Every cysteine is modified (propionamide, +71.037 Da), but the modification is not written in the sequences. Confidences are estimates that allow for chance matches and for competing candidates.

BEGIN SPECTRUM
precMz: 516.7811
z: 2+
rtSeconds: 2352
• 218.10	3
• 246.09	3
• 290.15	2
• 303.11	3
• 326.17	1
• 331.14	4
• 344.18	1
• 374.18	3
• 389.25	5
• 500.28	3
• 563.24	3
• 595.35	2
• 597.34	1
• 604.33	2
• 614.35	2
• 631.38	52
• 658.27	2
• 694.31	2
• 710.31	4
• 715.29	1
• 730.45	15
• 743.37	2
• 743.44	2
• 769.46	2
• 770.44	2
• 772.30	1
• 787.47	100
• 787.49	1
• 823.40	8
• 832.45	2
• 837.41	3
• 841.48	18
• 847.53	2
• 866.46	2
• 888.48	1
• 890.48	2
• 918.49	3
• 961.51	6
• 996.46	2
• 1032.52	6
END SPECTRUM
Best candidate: ACGVLETIR, 99%
Error: +4.1 ppm; Share of listed intensity explained: 73%; Bond coverage: 5 of 8; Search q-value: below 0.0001; Observed mass: 1031.548 Da; Stretches of unproven order: L5-E6, T7-R9
Labelled peaks: 218.10 a2, 246.09 b2, 303.11 b3, 326.17 internal-LET-H2O, 331.14 internal-CGV, 344.18 internal-LET, 389.25 y3, 500.28 y4-H2O, 614.35 y5-NH3, 631.38 y5, 730.45 y6, 769.46 y7-H2O, 770.44 y7-NH3, 787.47 y7, 961.51 y8

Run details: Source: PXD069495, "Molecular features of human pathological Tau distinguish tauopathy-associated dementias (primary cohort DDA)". The sample material stems from Homo sapiens. Experimental condition: material: cerebral cortex; clinical group: chronic traumatic encephalopathy; extract: sarkosyl-insoluble fraction. Enzymatic digestion was performed using trypsin. Instrument | timsTOF Pro.